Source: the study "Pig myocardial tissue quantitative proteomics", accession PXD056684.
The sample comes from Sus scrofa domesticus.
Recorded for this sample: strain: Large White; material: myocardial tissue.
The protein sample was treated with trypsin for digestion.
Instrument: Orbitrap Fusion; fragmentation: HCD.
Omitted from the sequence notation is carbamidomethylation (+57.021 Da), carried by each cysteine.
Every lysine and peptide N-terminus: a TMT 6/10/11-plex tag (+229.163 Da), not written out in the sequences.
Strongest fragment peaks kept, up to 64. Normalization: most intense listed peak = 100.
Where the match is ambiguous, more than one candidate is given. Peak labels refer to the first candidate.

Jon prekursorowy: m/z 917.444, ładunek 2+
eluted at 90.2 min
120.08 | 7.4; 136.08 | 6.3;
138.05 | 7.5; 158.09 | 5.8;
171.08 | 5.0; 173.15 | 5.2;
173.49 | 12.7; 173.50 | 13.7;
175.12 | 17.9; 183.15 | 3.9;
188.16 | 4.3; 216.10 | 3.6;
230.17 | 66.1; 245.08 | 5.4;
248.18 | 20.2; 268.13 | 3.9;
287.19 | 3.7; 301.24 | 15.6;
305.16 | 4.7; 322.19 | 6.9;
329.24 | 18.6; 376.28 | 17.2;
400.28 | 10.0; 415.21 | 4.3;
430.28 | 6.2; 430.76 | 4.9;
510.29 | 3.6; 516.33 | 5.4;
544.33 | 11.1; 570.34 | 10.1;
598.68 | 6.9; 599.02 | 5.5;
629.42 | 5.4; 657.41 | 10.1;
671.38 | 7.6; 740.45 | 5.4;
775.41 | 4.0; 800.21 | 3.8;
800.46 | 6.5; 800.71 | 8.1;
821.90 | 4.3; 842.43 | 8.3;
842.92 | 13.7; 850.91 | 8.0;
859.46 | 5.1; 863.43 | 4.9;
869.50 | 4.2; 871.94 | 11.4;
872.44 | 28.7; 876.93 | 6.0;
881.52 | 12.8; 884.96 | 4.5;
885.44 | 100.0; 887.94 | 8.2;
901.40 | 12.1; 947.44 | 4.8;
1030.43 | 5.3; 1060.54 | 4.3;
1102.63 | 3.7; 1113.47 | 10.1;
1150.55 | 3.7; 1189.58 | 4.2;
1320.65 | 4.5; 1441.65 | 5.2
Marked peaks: 120.08 (imm F), 136.08 (imm Y), 158.09 (y(1)-NH3), 175.12 (y(1)), 230.17 (tag ion), 301.24 (a(1)), 305.16 (y(2)-NH3), 322.19 (y(2)), 329.24 (b(1)), 430.28 (b(2)), 516.33 (a(3)), 544.33 (b(3)), 629.42 (a(4)), 657.41 (b(4)), 740.45 (b(5)-CH4SO), 885.44 (precursor-CH4SO^2+), 901.40 (y(7)), 1030.43 (y(8)), 1113.47 (y(9)-CH4SO), 1320.65 (b(10)-CH4SO), 1441.65 (y(12)-CH4SO)
Peptide: VTNLM[Oxidation]EGCAYQFR
Confidence: 99%
Backbone bonds with an ion: 8 of 12; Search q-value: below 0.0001; Order not fixed by the main ion series: G7-Q11